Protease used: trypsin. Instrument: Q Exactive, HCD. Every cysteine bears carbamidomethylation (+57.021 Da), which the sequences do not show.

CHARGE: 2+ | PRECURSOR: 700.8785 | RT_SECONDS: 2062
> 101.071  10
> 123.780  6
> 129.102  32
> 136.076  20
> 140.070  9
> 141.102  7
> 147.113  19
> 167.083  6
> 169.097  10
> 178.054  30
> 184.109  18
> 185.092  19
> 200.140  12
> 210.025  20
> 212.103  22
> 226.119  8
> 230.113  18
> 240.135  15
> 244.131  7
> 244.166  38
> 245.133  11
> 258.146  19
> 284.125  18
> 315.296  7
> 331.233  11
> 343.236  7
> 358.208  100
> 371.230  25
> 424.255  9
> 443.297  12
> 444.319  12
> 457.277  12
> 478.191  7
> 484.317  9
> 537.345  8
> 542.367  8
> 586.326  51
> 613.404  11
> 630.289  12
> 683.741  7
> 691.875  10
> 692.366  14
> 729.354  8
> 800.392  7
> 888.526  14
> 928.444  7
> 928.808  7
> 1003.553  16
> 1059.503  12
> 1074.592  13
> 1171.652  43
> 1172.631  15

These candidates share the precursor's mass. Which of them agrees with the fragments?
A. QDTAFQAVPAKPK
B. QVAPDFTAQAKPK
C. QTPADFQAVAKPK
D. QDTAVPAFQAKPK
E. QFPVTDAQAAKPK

C, peptide QTPADFQAVAKPK. Matched fragment ions of the b and y series: 3 for A, 3 for B, 12 for C, 3 for D and 3 for E.

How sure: very high, 99%
Marked peaks:
147.113 → y1+
244.166 → y2+
443.297 → y4+
542.367 → y5+
613.404 → y6+
371.230 → y7++
888.526 → y8+
1003.553 → y9+
1074.592 → y10+
1171.652 → y11+
586.326 → y11++
230.113 → b2+
129.102 → y1-H2O+
212.103 → b2-H2O+
101.071 → a1+
691.875 → precursor-H2O++
692.366 → precursor-NH3++
284.125 → PAD internal
630.289 → PADFQA internal